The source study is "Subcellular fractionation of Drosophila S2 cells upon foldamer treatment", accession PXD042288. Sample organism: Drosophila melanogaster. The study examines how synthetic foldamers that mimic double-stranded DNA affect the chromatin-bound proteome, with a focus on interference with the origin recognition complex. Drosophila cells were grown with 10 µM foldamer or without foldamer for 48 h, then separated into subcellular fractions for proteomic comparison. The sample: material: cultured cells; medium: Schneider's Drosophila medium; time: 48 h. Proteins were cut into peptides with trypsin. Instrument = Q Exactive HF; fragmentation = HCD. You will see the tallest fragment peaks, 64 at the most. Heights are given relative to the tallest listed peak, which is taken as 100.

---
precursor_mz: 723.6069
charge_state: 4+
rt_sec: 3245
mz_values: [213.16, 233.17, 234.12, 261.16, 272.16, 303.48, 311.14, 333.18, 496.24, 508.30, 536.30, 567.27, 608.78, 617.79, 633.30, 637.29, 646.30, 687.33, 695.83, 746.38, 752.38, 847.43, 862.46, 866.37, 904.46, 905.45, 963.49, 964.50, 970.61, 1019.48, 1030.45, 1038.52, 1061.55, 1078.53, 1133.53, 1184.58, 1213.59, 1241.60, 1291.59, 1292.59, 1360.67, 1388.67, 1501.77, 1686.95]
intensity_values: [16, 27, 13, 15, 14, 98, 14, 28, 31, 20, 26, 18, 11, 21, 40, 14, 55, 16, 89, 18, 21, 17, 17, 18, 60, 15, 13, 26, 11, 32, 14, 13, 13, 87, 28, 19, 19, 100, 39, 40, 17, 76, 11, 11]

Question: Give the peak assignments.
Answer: 213.16 b2, 233.17 int FI-28, 261.16 int FI, 272.16 int GTL, 311.14 int YF, 333.18 y3, 496.24 y4, 508.30 a4, 536.30 b4, 567.27 y10(2+), 608.78 y11-18(2+), 617.79 y11(2+), 633.30 y5, 637.29 y12-18(2+), 646.30 y12(2+), 687.33 y13-17(2+), 695.83 y13(2+), 746.38 y6, 752.38 y14(2+), 847.43 y7, 862.46 b7, 904.46 y8, 963.49 b8, 1019.48 y9, 1078.53 b9, 1133.53 y10, 1241.60 b10, 1291.59 y12, 1292.59 y12+i, 1360.67 a11, 1388.67 b11, 1501.77 b12

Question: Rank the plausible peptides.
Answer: VLWHPTQTDYFIVGTNDGTLHYADK
Match probability: 99%

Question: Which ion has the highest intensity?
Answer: The ion observed at m/z 1241.60 is b10. It represents the first 10 residues (VLWHPTQTDY), charge 1+.